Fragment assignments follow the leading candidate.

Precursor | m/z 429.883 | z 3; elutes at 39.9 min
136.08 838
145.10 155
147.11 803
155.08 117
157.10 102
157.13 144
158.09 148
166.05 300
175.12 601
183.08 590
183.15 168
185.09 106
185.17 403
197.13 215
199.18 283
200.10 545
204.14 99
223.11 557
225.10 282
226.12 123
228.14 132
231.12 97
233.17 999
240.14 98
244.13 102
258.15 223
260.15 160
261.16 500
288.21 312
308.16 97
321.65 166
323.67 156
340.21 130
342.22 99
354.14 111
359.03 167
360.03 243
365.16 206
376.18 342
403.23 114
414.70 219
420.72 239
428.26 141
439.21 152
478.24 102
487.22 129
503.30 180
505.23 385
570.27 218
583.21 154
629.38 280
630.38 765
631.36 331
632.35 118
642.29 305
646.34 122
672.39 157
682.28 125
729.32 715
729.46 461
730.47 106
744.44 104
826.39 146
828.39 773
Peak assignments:
147.11	y1
183.08	b2-17
200.10	b2
244.13	y2-18
321.65	y6^2
354.14	SHE internal
365.16	y7^2
376.18	y4
414.70	y8^2
487.22	y5-18
505.23	y5
642.29	y6
729.32	y7
828.39	y8
Call: AQFIVSHEGGDK
Conf.: 0.99
Formula: C56H86N16O19
Monoisotopic mass: 1286.6255 Da
Intensity explained: 31%
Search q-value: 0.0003
Protein's organism: Bombyx mori
Neutral mass: 1286.627 Da

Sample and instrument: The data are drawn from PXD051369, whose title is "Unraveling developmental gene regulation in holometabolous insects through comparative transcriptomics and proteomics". Derived from Bombyx mori. The sample: material: whole animal; time: egg, freshly laid (white); stage: egg. The proteins underwent trypsin digestion. The peptide ions were fragmented by HCD; the mass spectrometer was Orbitrap Exploris 480.